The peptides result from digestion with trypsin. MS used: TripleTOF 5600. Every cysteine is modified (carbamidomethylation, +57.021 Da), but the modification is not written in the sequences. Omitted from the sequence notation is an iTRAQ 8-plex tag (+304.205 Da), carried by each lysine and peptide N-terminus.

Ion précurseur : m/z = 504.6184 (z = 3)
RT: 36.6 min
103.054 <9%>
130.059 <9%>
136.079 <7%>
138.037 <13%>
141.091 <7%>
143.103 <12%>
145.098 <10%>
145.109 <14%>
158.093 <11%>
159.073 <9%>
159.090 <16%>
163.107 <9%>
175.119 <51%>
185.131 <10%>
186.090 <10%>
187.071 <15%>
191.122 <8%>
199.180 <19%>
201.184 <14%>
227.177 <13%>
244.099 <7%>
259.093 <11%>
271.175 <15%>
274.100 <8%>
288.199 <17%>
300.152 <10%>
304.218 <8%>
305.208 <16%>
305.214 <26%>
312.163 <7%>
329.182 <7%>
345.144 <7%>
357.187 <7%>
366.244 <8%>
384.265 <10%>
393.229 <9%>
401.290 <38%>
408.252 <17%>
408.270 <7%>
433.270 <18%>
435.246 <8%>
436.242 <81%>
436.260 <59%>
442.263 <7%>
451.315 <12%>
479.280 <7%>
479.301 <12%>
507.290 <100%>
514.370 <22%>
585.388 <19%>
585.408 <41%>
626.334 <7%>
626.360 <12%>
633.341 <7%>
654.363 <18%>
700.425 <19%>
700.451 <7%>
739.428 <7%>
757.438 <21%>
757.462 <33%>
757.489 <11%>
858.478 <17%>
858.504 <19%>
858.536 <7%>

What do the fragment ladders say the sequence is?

Precursor record: m/z 504.6184 | charge 3+ | neutral mass 1510.833 Da.

Here is the y series, read from the C-terminus and starting from water plus a proton (19.018):
y1 175.119: +156.101 = R
y2 288.199: +113.080 = L/I
y3 401.290: +113.091 = L/I
y4 514.370: +113.080 = L/I
y5 585.408: +71.038 = A
y6 700.425: +115.017 = D
y7 757.462: +57.037 = G
y8 858.504: +101.042 = T
Gap between the last y ion and the whole peptide (MH+): 653.34 = a gap consistent with W + Y, after taking off the terminal +304.21

b ions, from the N-terminus, starting at a proton (1.007):
b1 436.260: +435.253 = M with the terminal +304.21
b2 507.290: +71.030 = A
b3 654.363: +147.073 = F

The matched sequence, MAFTGDALLIR, has a theoretical mass of 1510.848 Da. The masses do not tell L from I, so that choice is not read from the ladders.

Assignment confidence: 99%
Assignments: {"y1-NH3": 158.093, "int. TG": 159.073, "y1": 175.119, "int. AL": 185.131, "int. DA": 187.071, "int. LL-CO": 199.180, "int. LL": 227.177, "y2-NH3": 271.175, "int. TGD": 274.100, "y2": 288.199, "int. DAL": 300.152, "cleaved tag": 305.214, "int. TGDA": 345.144, "y3-NH3": 384.265, "y3": 401.290, "a1": 408.252, "b1": 436.260, "a2": 479.301, "b2": 507.290, "y4": 514.370, "y5": 585.408, "a3": 626.360, "b3": 654.363, "y6": 700.425, "y7-H2O": 739.428, "y7": 757.462, "y8": 858.504}